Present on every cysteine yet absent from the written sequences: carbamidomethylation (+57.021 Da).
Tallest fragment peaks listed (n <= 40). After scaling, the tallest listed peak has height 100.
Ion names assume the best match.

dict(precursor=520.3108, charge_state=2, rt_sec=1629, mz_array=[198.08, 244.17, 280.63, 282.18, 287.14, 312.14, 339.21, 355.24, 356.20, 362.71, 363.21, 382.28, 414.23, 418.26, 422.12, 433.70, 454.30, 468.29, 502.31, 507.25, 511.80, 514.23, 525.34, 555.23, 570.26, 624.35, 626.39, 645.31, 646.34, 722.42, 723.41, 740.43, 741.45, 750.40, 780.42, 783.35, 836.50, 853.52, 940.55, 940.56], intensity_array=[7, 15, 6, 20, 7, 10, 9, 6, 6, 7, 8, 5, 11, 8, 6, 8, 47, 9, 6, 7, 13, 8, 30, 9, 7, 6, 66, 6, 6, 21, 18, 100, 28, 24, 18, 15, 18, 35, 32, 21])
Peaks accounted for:
m/z 244.17: y2 +PK
m/z 454.30: y4 +PL
m/z 525.34: y5 +A
m/z 626.39: y6 +T
m/z 740.43: y7 +N
m/z 853.52: y8 +I
m/z 940.55: y9 +S
m/z 414.23: b4
m/z 722.42: y7-18
m/z 723.41: y7-17
m/z 836.50: y8-17
m/z 418.26: y8-18^2+
m/z 282.18: b3-18
m/z 511.80: precursor-17^2+
Best hit: VSINTAPLPK [confident]
Formula: C47H82N12O14 | Theoretical neutral mass: 1038.6073 Da | Error: -0.3 ppm | Explained intensity: 63% | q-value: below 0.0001 | From protein: Lipoprotein (BAB1_1999, Q2YR70) | Protein's organism: Brucella abortus | Observed mass: 1038.607 Da

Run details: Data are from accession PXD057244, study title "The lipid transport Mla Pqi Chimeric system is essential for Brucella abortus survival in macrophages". Source species: Brucella abortus. Experimental condition: material: cell lysate; extract: Strep-tag affinity pull-down of MpcA (MagStrep XT beads). Protease used: trypsin. Acquisition was done on timsTOF Pro.